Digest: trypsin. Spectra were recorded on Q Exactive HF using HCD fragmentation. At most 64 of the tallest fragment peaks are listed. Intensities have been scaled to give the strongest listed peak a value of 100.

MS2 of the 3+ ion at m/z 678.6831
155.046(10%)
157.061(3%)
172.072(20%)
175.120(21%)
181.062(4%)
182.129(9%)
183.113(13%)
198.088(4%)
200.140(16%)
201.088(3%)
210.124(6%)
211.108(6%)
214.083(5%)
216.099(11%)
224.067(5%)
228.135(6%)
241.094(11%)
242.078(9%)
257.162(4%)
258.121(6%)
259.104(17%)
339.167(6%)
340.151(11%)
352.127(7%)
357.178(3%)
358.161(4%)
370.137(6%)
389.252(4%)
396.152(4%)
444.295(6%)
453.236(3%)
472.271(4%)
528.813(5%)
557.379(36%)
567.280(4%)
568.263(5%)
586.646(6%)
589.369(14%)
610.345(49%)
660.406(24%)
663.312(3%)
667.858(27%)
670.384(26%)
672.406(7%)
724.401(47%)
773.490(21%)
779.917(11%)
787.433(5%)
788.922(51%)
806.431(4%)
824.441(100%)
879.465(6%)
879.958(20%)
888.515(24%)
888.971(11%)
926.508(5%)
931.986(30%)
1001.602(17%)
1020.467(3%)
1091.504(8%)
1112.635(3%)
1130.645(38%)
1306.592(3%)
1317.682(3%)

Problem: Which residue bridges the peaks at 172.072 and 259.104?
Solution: The difference is 87.032, which corresponds to serine (S), residue mass 87.032.

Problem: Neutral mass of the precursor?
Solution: A neutral mass of 2033.027 Da follows from (m/z − 1.00728) × 3.

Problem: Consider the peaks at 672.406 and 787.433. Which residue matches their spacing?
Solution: Measured gap 115.027 versus residue mass 115.027: a match to aspartate (D).

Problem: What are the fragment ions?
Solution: y14++ (824.441); y13++ (788.922); y10++ (610.345); y12++ (724.401); y5 (557.379); y16++ (931.986); y11++ (667.858); y1 (175.120); y15-NH3++ (879.958); b2 (172.072); b3 (259.104); int(SQ) (216.099); int(ELD-H2O) (340.151); b3-H2O (241.094); y13-H2O++ (779.917); b2-NH3 (155.046); b3-NH3 (242.078); b10 (1091.504); y6 (672.406); y15-H2O++ (879.465); b4-NH3 (370.137); y4 (444.295); y7 (787.433); y8-NH3 (926.508); y9++ (528.813); int(SQ-H2O) (198.088); int(ELD) (358.161); y2-NH3 (257.162); y8++ (472.271); int(AE) (201.088); y11-NH3 (1317.682)

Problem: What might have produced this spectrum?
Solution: GNSQAELDYLRDDLGLVR, probability 0.99